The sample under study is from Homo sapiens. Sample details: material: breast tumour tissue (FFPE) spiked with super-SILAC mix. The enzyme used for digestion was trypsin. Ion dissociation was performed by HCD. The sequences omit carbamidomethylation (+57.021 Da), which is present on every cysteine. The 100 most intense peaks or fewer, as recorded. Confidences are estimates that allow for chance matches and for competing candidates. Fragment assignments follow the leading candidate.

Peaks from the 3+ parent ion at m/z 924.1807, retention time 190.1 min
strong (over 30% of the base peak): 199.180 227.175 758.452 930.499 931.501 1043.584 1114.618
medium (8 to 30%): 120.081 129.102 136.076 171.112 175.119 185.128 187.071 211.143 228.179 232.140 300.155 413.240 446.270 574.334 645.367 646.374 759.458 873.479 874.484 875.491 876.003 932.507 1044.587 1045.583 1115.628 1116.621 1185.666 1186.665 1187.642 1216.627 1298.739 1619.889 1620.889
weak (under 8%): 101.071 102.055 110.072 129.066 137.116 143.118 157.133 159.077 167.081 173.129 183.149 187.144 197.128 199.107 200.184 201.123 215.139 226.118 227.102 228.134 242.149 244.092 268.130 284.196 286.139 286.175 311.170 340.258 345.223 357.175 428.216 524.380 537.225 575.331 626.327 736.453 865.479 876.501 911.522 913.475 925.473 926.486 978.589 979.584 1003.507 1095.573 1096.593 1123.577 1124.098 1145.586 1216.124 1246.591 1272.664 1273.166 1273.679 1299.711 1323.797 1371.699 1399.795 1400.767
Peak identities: 175.119 y1, 232.140 y2, 345.223 y3, 446.270 y4, 574.334 y5, 645.367 y6, 758.452 y7, 873.479 y8, 930.499 y9, 1043.584 y10, 1114.618 y11, 1185.666 y12, 1298.739 y13, 1399.795 y14, 1619.889 y16, 1216.124 y24(2+), 1272.664 y25(2+), 227.175 b2, 340.258 b3, 913.475 y9-17, 865.479 y17-18(2+), 199.180 a2, 143.118 internal-LG-28, 157.133 internal-LA-28, 159.077 internal-GE-28, 171.112 internal-LG, 185.128 internal-LA, 187.071 internal-GE, 187.144 internal-TL-28, 197.128 internal-TL-18, 199.107 internal-PT, 215.139 internal-TL, 242.149 internal-ALG, 244.092 internal-GEG, 284.196 internal-LLG, 286.139 internal-LGD, 286.175 internal-TLA, 300.155 internal-LGE, 357.175 internal-LGEG, 413.240 internal-LLGE, 428.216 internal-DLAQ, 626.327 internal-PTNQKG, 101.071 Imm-Q, 102.055 Imm-E, 136.076 Imm-Y, 200.184 a2+i, 228.179 b2+i, 646.374 y6+i, 759.458 y7+i, 874.484 y8+i, 931.501 y9+i, 932.507 y9+2i, 1044.587 y10+i, 1045.583 y10+2i, 1115.628 y11+i, 1186.665 y12+i, 1273.166 y25(2+)+i, 1620.889 y16+i
Top hit: ILLGEGPTNQKGYTLAALGDLAQTLGR (confident)
PTMs: none | Mass error: +6.4 ppm | Intensity explained: 76% | Backbone bonds with an ion: 17 of 26 | Protein's organism: Homo sapiens | Residues whose order the peaks leave open: G4-K11, G12-Y13